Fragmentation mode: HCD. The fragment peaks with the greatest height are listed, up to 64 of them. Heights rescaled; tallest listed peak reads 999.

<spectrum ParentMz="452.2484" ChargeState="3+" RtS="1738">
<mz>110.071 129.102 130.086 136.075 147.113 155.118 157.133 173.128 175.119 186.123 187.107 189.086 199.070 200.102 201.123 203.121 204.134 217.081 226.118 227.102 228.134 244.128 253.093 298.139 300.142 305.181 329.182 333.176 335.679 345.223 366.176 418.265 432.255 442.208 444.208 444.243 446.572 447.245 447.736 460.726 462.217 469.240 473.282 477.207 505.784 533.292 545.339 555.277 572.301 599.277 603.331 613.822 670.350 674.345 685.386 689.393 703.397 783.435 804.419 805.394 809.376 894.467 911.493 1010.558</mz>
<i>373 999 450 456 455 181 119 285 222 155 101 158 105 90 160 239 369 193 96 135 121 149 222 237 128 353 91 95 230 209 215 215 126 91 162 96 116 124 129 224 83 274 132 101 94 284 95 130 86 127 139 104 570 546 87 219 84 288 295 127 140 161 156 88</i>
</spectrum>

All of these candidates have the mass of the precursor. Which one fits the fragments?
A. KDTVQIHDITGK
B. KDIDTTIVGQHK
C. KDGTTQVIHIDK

A fits best. How many b and y ions does each candidate match? 17 for A, 4 for B and 3 for C.

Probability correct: 99%
Matched peaks: 110.07 = immonium H; 129.10 = y(1)-H2O; 130.09 = y(1)-NH3; 147.11 = y(1); 186.12 = y(2)-H2O; 187.11 = y(2)-NH3; 189.09 = int(DT-CO); 199.07 = int(DT-H2O); 201.12 = y(4)-NH3++; 204.13 = y(2); 217.08 = int(DT); 226.12 = b(2)-H2O; 227.10 = b(2)-NH3; 228.13 = int(VQ); 244.13 = b(2); 253.09 = int(HD); 305.18 = y(3); 329.18 = int(TVQ); 335.68 = y(6)++; 366.18 = int(IHD); 418.27 = y(4); 444.21 = int(DTVQ); 444.24 = b(4); 446.57 = prec-NH3+++; 447.25 = y(8)-H2O++; 447.74 = y(8)-NH3++; 460.73 = b(8)-NH3++; 469.24 = b(8)++; 505.78 = y(9)++; 533.29 = y(5); 555.28 = b(5)-NH3; 572.30 = b(5); 613.82 = y(11)++; 670.35 = y(6); 685.39 = b(6); 783.44 = y(7); 894.47 = y(8)-NH3; 911.49 = y(8); 1010.56 = y(9)